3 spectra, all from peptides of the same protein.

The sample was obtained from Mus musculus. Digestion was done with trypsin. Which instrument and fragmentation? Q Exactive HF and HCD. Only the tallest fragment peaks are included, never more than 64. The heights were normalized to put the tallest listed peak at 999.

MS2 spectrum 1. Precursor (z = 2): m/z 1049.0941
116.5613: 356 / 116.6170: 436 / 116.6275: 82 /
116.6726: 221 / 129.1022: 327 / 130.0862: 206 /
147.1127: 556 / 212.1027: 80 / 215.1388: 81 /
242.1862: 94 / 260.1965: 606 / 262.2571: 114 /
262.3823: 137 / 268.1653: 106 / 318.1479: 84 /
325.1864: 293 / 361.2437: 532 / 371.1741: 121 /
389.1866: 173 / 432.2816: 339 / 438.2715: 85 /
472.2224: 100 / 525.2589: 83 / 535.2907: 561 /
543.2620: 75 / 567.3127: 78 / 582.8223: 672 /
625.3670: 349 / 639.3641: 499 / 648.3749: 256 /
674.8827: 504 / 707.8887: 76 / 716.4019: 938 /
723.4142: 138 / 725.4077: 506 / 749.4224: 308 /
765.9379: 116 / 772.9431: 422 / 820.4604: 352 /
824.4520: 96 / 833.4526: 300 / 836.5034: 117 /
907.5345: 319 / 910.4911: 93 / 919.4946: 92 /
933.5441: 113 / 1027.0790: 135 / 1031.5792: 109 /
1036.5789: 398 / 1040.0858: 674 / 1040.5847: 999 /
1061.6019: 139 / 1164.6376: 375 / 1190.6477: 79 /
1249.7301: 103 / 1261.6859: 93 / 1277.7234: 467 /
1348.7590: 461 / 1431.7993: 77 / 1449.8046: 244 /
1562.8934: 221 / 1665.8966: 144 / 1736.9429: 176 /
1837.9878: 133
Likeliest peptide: NPILERLAEQIATLCATLK (0.99)
Peak assignments: p-NH3²⁺ 1040.5847 | b13-H2O²⁺ 716.4019 | p-H2O²⁺ 1040.0858 | b10²⁺ 582.8223 | y2 260.1965 | y5 535.2907 | y1 147.1127 | y3 361.2437 | b13²⁺ 725.4077 | b12²⁺ 674.8827 | b11²⁺ 639.3641 | b11 1277.7234 | b12 1348.7590 | b14-H2O²⁺ 772.9431 | b9 1036.5789 | b10 1164.6376 | y8 820.4604 | y4 432.2816 | y1-H2O 129.1022 | b8 907.5345 | y7 749.4224 | b15²⁺ 833.4526 | b3 325.1864 | y6 648.3749 | b13 1449.8046 | b14 1562.8934 | y1-NH3 130.0862 | b16 1736.9429 | int. ATLC 389.1866 | b15 1665.8966 | y10 1061.6019 | b6 723.4142 | b17 1837.9878 | b7 836.5034 | y14²⁺ 765.9379 | y9 933.5441 | a11 1249.7301 | b15-H2O²⁺ 824.4520 | y2-H2O 242.1862 | b17-H2O²⁺ 910.4911 | y12 1261.6859 | b17²⁺ 919.4946 | b4 438.2715 | int. TLC 318.1479 | int. TL 215.1388 | b2 212.1027 | y11 1190.6477 | b5 567.3127 | b13-H2O 1431.7993

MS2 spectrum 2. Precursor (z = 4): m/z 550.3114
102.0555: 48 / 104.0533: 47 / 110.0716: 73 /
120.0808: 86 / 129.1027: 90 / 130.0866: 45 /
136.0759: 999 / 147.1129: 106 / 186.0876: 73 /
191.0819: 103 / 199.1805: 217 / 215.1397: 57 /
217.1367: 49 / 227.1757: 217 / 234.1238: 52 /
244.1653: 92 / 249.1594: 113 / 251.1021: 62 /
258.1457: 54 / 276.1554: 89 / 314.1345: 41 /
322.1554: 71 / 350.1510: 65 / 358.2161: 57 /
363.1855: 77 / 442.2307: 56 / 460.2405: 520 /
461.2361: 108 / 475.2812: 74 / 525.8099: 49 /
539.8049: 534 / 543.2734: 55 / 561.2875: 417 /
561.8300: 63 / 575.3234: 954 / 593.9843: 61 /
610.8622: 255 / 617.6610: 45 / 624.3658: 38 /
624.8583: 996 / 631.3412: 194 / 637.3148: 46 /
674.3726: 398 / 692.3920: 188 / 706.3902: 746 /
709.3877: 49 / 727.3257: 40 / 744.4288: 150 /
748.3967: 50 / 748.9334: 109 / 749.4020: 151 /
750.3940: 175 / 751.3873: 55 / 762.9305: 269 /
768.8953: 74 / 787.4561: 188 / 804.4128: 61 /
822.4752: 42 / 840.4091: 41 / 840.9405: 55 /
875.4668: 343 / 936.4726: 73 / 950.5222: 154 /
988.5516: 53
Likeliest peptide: RREPLPSLEAVYLITPSEK (0.99)
Peak assignments: Imm-Y 136.0759 | b11²⁺ 624.8583 | b10²⁺ 575.3234 | b12²⁺ 706.3902 | b9²⁺ 539.8049 | y4 460.2405 | y5 561.2875 | y6 674.3726 | b13²⁺ 762.9305 | int. LI 227.1757 | int. LI-CO 199.1805 | y7 787.4561 | y8 950.5222 | y1 147.1129 | y1-H2O 129.1027 | y2 276.1554 | y3 363.1855 | b8²⁺ 475.2812 | int. IT 215.1397 | y4-H2O 442.2307 | y5-H2O 543.2734 | y2-H2O 258.1457 | Imm-E 102.0555 | y1-NH3 130.0866 | int. PSE 314.1345

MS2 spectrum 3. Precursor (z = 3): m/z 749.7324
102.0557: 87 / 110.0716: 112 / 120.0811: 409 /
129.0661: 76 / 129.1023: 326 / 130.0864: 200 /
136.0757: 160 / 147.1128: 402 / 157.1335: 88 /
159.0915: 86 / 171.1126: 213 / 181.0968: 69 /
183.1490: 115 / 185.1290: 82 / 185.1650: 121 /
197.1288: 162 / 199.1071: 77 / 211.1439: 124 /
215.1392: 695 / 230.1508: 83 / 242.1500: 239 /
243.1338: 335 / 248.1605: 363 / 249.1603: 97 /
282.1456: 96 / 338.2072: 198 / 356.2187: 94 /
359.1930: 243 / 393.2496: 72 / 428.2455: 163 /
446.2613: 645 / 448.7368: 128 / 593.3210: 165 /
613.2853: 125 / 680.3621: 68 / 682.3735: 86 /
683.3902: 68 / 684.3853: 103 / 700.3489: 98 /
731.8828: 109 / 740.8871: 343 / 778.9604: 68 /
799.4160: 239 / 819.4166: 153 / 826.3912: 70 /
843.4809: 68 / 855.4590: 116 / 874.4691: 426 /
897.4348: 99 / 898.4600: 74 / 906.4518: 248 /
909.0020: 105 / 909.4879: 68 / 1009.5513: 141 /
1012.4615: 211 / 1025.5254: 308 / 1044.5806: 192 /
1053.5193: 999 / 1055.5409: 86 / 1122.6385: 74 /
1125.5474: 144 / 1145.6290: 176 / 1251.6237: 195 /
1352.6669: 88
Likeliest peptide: DPM[Oxidation]RAIVPILLDANVSTYDK (0.99)
Peak assignments: y1 147.1128 | y1-H2O 129.1023 | b7 799.4160 | y9 1012.4615 | y1-NH3 130.0864 | Imm-Y 136.0757 | y10 1125.5474 | b9 1009.5513 | b8²⁺ 448.7368 | y5 613.2853 | y8 897.4348 | b6 700.3489 | b10 1122.6385 | y7 826.3912

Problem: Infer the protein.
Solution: Syntaxin-binding protein 1 (Stxbp1, O08599).

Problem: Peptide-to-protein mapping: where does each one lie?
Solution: RREPLPSLEAVYLITPSEK (64-82), NPILERLAEQIATLCATLK (166-184), DPMRAIVPILLDANVSTYDK (385-404).

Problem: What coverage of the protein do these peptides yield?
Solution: covered=58; length=594 residues; coverage=10%